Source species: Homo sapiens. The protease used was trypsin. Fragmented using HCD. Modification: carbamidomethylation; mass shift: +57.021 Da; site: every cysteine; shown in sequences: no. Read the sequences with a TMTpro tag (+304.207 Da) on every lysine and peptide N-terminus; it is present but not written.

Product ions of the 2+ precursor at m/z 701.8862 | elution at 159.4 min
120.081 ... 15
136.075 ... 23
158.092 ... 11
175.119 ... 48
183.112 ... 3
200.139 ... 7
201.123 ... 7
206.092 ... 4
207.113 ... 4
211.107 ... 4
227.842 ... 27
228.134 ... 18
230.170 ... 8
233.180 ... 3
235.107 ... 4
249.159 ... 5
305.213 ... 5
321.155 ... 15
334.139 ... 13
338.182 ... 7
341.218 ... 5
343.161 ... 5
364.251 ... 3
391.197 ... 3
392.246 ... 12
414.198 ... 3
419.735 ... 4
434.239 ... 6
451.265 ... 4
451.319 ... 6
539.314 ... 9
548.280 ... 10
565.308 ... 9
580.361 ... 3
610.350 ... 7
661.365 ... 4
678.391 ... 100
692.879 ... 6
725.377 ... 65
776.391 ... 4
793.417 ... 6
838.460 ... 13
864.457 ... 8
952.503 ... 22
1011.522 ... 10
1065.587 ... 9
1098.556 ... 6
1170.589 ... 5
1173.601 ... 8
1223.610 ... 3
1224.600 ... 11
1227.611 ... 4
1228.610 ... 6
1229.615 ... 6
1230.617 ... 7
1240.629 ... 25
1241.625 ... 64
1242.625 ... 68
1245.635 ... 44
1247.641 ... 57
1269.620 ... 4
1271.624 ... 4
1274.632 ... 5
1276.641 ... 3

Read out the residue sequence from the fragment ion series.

Precursor (2+) at m/z 701.8862: neutral mass 1401.758 Da.

y-ion ladder, read starting at the C-terminus, from H2O plus a proton (19.018):
y1 175.119: +156.101 = R
y2 338.182: +163.063 = Y
y3 451.265: +113.083 = L/I
y4 565.308: +114.043 = N
y5 678.391: +113.083 = L/I
y6 793.417: +115.026 = D
y7 864.457: +71.040 = A
y8 1011.522: +147.065 = F
Gap from the last y ion to MH+: 391.24 = S with the terminal +304.21

In the b series, reading runs from the N-terminus and begins at a proton (1.007):
b1 392.246: +391.239 = S with the terminal +304.21
b2 539.314: +147.068 = F
b3 610.350: +71.036 = A
b4 725.377: +115.027 = D
b5 838.460: +113.083 = L/I
b6 952.503: +114.043 = N
b7 1065.587: +113.084 = L/I
MH+ - H2O - last b ion: 319.17 = perhaps R + Y (order unknown)

The matched peptide reads SFADINLYR and has a calculated mass of 1401.758 Da. The mass differences alone cannot distinguish L from I.

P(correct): 99%
Peak identities: y1 175.119 | y2 338.182 | y3 451.265 | y4 565.308 | y5 678.391 | y6 793.417 | y7 864.457 | y8 1011.522 | b1 392.246 | b2 539.314 | b3 610.350 | b4 725.377 | b5 838.460 | b6 952.503 | b7 1065.587 | y1-NH3 158.092 | y2-NH3 321.155 | y3-NH3 434.239 | y4-NH3 548.280 | y5-NH3 661.365 | y6-NH3 776.391 | a1 364.251 | parent-H2O++ 692.879 | internal-IN-CO 200.139 | internal-IN 228.134 | internal-FAD 334.139 | internal-INL 341.218 | internal-DIN 343.161 | internal-NLY 391.197 | internal-ADIN 414.198 | immonium F 120.081 | immonium Y 136.075 | cleaved tag 305.213